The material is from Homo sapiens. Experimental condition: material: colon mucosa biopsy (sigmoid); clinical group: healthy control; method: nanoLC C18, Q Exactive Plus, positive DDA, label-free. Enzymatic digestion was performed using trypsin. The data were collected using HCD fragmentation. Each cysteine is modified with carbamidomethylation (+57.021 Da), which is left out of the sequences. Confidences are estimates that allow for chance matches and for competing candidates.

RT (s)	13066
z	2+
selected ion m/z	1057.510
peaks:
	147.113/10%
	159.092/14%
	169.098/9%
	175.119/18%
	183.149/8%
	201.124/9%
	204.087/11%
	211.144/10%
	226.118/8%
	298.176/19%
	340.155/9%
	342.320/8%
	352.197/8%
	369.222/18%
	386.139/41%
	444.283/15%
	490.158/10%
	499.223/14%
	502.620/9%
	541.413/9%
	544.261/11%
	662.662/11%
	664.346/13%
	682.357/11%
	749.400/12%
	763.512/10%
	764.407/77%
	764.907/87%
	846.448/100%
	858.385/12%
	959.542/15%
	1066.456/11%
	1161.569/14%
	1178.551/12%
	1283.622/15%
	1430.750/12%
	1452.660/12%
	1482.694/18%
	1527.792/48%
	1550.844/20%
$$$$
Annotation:
175.119  y1 +R
369.222  y3 +PP
749.400  y7
846.448  y8 +P
959.542  y9 +L
1430.750  y13
1527.792  y14 +P
764.407  y14^2+
352.197  y3-NH3
298.176  internal-PLS
682.357  internal-PPLCTL
764.907  y14^2+ isotope
Assignment: (carb)-MDPLSPPLCTLPPGPEPPR 90%
Chemical formula: C93H148N24O28S2 | Monoisotopic mass: 2113.0336 Da | Matched intensity: 54% | Bond coverage: 7 of 18 | Protein match: Protein PAXX (PAXX, Q9BUH6) | Species: Homo sapiens | Observed mass: 2113.005 Da